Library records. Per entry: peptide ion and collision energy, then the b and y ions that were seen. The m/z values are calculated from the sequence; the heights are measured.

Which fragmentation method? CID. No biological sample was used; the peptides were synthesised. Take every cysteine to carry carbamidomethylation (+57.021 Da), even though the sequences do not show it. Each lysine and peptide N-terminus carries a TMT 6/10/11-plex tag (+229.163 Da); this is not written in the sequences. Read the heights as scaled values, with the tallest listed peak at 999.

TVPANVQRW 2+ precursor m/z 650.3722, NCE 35
(205.0972, 10) = y_1, (331.2179, 320) = b_1, (361.1983, 20) = y_2, (430.2863, 470) = b_2, (435.7327, 10) = y_7^2+, (485.2669, 30) = y_8^2+,
(489.2568, 30) = y_3, (548.3273, 350) = b_8^2+, (588.3253, 40) = y_4, (598.3762, 80) = b_4, (702.3682, 30) = y_5, (712.4191, 210) = b_5,
(773.4053, 30) = y_6, (811.4875, 180) = b_6, (870.4581, 999) = y_7, (939.5461, 130) = b_7, (969.5265, 230) = y_8

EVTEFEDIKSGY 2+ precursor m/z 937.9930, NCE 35
(359.2128, 200) = b_1, (458.2812, 200) = b_2, (559.3289, 110) = b_3, (683.3926, 270) = y_4, (688.3715, 360) = b_4, (758.8903, 10) = y_11^2+,
(775.4293, 649) = b_9^2+, (796.4766, 939) = y_5, (818.9454, 290) = b_10^2+, (835.4399, 190) = b_5, (847.4561, 470) = b_11^2+, (911.5035, 280) = y_6,
(964.4825, 200) = b_6, (1040.5461, 200) = y_7, (1079.5094, 999) = b_7, (1187.6146, 360) = y_8, (1192.5935, 190) = b_8, (1316.6571, 110) = y_9,
(1417.7048, 280) = y_10, (1516.7733, 190) = y_11

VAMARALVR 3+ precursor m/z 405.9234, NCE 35
(175.1190, 270) = y_1, (274.1874, 90) = y_2, (307.7085, 20) = y_5^2+, (329.2386, 70) = b_1, (343.2270, 40) = y_6^2+, (379.7309, 290) = b_5^2+,
(387.2714, 120) = y_3, (415.2494, 70) = b_6^2+, (444.2658, 120) = y_8^2+, (458.3085, 480) = y_4, (471.7914, 300) = b_7^2+, (521.3257, 999) = b_8^2+,
(531.3162, 549) = b_3, (602.3533, 90) = b_4, (942.5756, 20) = b_7

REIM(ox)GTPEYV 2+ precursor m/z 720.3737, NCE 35
(507.2449, 500) = y_4, (580.3026, 999) = b_8^2+, (661.8342, 749) = b_9^2+, (933.5025, 500) = b_6, (1159.5979, 125) = b_8

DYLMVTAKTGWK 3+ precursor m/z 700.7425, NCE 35
(345.1971, 488) = b_1, (376.2757, 395) = y_1, (508.2605, 395) = b_2, (539.3447, 209) = y_5^2+, (562.3550, 232) = y_2, (574.8632, 418) = y_6^2+,
(619.3765, 534) = y_3, (621.3445, 581) = b_3, (625.3871, 418) = y_7^2+, (674.9213, 372) = y_8^2+, (690.9017, 534) = b_8^2+, (720.4242, 697) = y_4,
(740.4415, 697) = y_9^2+, (741.4255, 302) = b_9^2+, (752.3850, 534) = b_4, (769.9363, 349) = b_10^2+, (796.9836, 558) = y_10^2+, (851.4534, 395) = b_5,
(862.9760, 349) = b_11^2+, (878.5152, 999) = y_11^2+, (952.5011, 209) = b_6, (1023.5382, 70) = b_7, (1077.6821, 116) = y_5, (1148.7192, 93) = y_6,
(1249.7668, 116) = y_7, (1348.8353, 46) = y_8

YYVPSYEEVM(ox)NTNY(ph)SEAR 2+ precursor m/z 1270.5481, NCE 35
(393.2336, 130) = b_1, (462.2307, 20) = y_4, (556.2969, 529) = b_2, (655.3653, 999) = b_3, (705.2604, 30) = y_5, (752.4180, 20) = b_4,
(819.3033, 50) = y_6, (839.4501, 50) = b_5, (920.3510, 90) = y_7, (943.3691, 40) = y_15^2+, (992.9033, 10) = y_16^2+, (1002.5134, 100) = b_6,
(1034.3939, 120) = y_8, (1074.4351, 10) = y_17^2+, (1131.5560, 210) = b_7, (1181.4293, 170) = y_9, (1260.5986, 50) = b_8, (1280.4977, 50) = y_10,
(1359.6670, 210) = b_9, (1409.5403, 60) = y_11, (1506.7024, 60) = b_10, (1538.5829, 40) = y_12, (1620.7454, 40) = b_11, (1701.6462, 40) = y_13,
(1721.7930, 20) = b_12, (1788.6782, 100) = y_14, (1835.8359, 20) = b_13, (1885.7310, 509) = y_15, (1984.7994, 60) = y_16

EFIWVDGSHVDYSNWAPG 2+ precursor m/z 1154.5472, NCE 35
(506.2812, 20) = b_2, (619.3653, 40) = b_3, (650.8298, 20) = b_9^2+, (700.3640, 30) = b_10^2+, (757.8775, 60) = b_11^2+, (794.3468, 10) = y_7,
(805.4446, 30) = b_4, (839.4092, 90) = b_12^2+, (882.9252, 40) = b_13^2+, (904.5130, 50) = b_5, (939.9467, 200) = b_14^2+, (1019.5400, 260) = b_6,
(1032.9863, 529) = b_15^2+, (1068.5049, 999) = b_16^2+, (1076.5614, 20) = b_7, (1117.0312, 60) = b_17^2+, (1163.5934, 20) = b_8, (1232.5331, 10) = y_11,
(1289.5546, 30) = y_12, (1300.6523, 30) = b_9, (1399.7208, 60) = b_10, (1404.5815, 10) = y_13, (1514.7477, 30) = b_11, (1677.8110, 20) = b_12

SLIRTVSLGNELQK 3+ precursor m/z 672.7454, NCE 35
(317.2022, 58) = b_1, (350.2394, 58) = b_4^2+, (376.2757, 348) = y_1, (400.7632, 58) = b_5^2+, (430.2863, 87) = b_2, (450.2974, 29) = b_6^2+,
(459.2663, 29) = y_6^2+, (493.8134, 72) = b_7^2+, (504.3343, 507) = y_2, (515.8083, 14) = y_7^2+, (543.3704, 87) = b_3, (550.3555, 116) = b_8^2+,
(559.3243, 29) = y_8^2+, (578.8662, 116) = b_9^2+, (608.8586, 14) = y_9^2+, (617.4184, 536) = y_3, (635.8876, 203) = b_10^2+, (659.3824, 29) = y_10^2+,
(700.4089, 999) = b_11^2+, (737.4330, 29) = y_11^2+, (746.4610, 116) = y_4, (756.9510, 420) = b_12^2+, (793.9750, 116) = y_12^2+, (800.5192, 29) = b_5,
(820.9803, 376) = b_13^2+, (850.5170, 145) = y_13^2+, (860.5039, 72) = y_5, (899.5876, 72) = b_6, (917.5254, 217) = y_6, (986.6196, 29) = b_7,
(1030.6094, 43) = y_7, (1099.7036, 72) = b_8, (1117.6415, 58) = y_8, (1156.7251, 43) = b_9, (1216.7098, 43) = y_9, (1270.7681, 43) = b_10,
(1317.7576, 29) = y_10, (1399.8107, 43) = b_11, (1512.8947, 43) = b_12

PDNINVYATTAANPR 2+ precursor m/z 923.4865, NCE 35
(272.1717, 120) = y_2, (327.2230, 80) = b_1, (386.2146, 40) = y_3, (442.2499, 80) = b_2, (457.2518, 120) = y_4, (528.2889, 200) = y_5,
(556.2928, 679) = b_3, (629.3365, 200) = y_6, (669.3769, 160) = b_4, (730.3842, 360) = y_7, (783.4199, 559) = b_5, (801.4213, 480) = y_8,
(882.4882, 599) = b_6, (964.4847, 999) = y_9, (1045.5516, 280) = b_7, (1063.5531, 320) = y_10, (1116.5887, 200) = b_8, (1177.5961, 120) = y_11,
(1217.6364, 200) = b_9, (1318.6841, 80) = b_10, (1389.7212, 80) = b_11, (1460.7583, 120) = b_12, (1574.8011, 240) = b_13, (1671.8540, 40) = b_14

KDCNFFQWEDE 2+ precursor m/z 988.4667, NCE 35
(562.3022, 70) = b_5^2+, (578.2093, 20) = y_4, (587.4281, 40) = b_1, (635.8364, 130) = b_6^2+, (699.8657, 659) = b_7^2+, (702.4550, 200) = b_2,
(706.2679, 20) = y_5, (792.9053, 260) = b_8^2+, (853.3363, 20) = y_6, (857.4266, 460) = b_9^2+, (914.9401, 999) = b_10^2+, (976.5286, 20) = b_4,
(1123.5970, 100) = b_5, (1270.6654, 140) = b_6, (1274.4783, 20) = y_9, (1398.7240, 110) = b_7

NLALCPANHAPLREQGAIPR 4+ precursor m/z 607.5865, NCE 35
(272.1717, 30) = y_2, (321.1901, 50) = y_6^2+, (344.2131, 30) = b_1, (385.2558, 20) = y_3, (385.7114, 10) = y_7^2+, (403.2350, 20) = y_11^3+,
(448.9214, 100) = y_12^3+, (456.2929, 20) = y_4, (457.2972, 100) = b_2, (463.7620, 30) = y_8^2+, (486.9357, 90) = y_13^3+, (510.6147, 30) = y_14^3+,
(513.3143, 50) = y_5, (520.3040, 40) = y_9^2+, (528.3343, 370) = b_3, (542.9656, 609) = y_15^3+, (553.3101, 50) = b_13^3+, (568.8304, 749) = y_10^2+,
(596.3243, 150) = b_14^3+, (610.8240, 40) = b_9^2+, (634.0038, 40) = y_17^3+, (639.0105, 40) = b_15^3+, (641.3729, 450) = y_6, (646.3426, 160) = b_10^2+,
(657.6829, 20) = y_18^3+, (658.0176, 60) = b_16^3+, (672.8784, 460) = y_12^2+, (681.6967, 70) = b_17^3+, (694.8690, 30) = b_11^2+, (695.3776, 50) = y_19^3+,
(719.3914, 110) = b_18^3+, (729.8998, 470) = y_13^2+, (751.4110, 20) = b_12^2+, (751.7423, 70) = b_19^3+, (765.4184, 140) = y_14^2+, (770.4155, 60) = y_7,
(801.4490, 340) = b_5, (813.9448, 999) = y_15^2+, (893.9601, 100) = y_16^2+, (950.5021, 30) = y_17^2+, (969.5389, 50) = b_7, (986.5228, 30) = b_16^2+,
(1022.0414, 10) = b_17^2+, (1083.5818, 60) = b_8

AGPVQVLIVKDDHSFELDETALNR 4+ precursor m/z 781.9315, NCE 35
(289.1619, 20) = y_2, (301.2073, 40) = b_1, (352.1903, 20) = y_6^2+, (358.2288, 30) = b_2, (402.2459, 70) = y_3, (409.7038, 10) = y_7^2+,
(455.2816, 40) = b_3, (473.2831, 90) = y_4, (530.7671, 20) = y_9^2+, (554.3500, 160) = b_4, (574.3307, 210) = y_5, (604.3013, 30) = y_10^2+,
(611.0329, 260) = b_13^3+, (640.0436, 310) = b_14^3+, (647.8173, 100) = y_11^2+, (673.6709, 80) = y_15^3+, (682.4086, 519) = b_5, (689.0664, 110) = b_15^3+,
(703.3734, 240) = y_6, (706.6937, 50) = y_16^3+, (716.3468, 280) = y_12^2+, (732.0806, 999) = b_16^3+, (732.4893, 350) = b_10^2+, (744.3884, 180) = y_17^3+,
(769.7753, 490) = b_17^3+, (773.8602, 190) = y_13^2+, (790.0028, 290) = b_11^2+, (808.1176, 480) = b_18^3+, (815.1058, 100) = y_19^3+, (818.4003, 420) = y_7,
(831.3737, 70) = y_14^2+, (847.5163, 589) = b_12^2+, (851.1318, 220) = b_19^3+, (857.7921, 20) = y_20^3+, (884.8143, 190) = b_20^3+, (890.8149, 30) = y_21^3+,
(894.5610, 180) = b_7, (908.4934, 70) = b_21^3+, (916.0457, 150) = b_13^2+, (923.1658, 50) = y_22^3+, (931.4843, 290) = y_8, (942.1729, 40) = y_23^3+,
(946.1880, 90) = b_22^3+, (959.5618, 60) = b_14^2+, (984.2024, 160) = b_23^3+, (1007.6451, 90) = b_8, (1010.0027, 260) = y_15^2+, (1033.0959, 20) = b_15^2+,
(1059.5369, 410) = y_16^2+, (1060.5270, 220) = y_9, (1097.6173, 50) = b_16^2+, (1106.7135, 80) = b_9, (1116.0789, 500) = y_17^2+, (1154.1593, 40) = b_17^2+,
(1172.6210, 290) = y_18^2+, (1207.5953, 160) = y_10, (1222.1552, 70) = y_19^2+, (1276.1941, 60) = b_19^2+, (1286.1844, 10) = y_20^2+, (1294.6273, 150) = y_11,
(1431.6863, 40) = y_12, (1546.7133, 20) = y_13, (1661.7401, 20) = y_14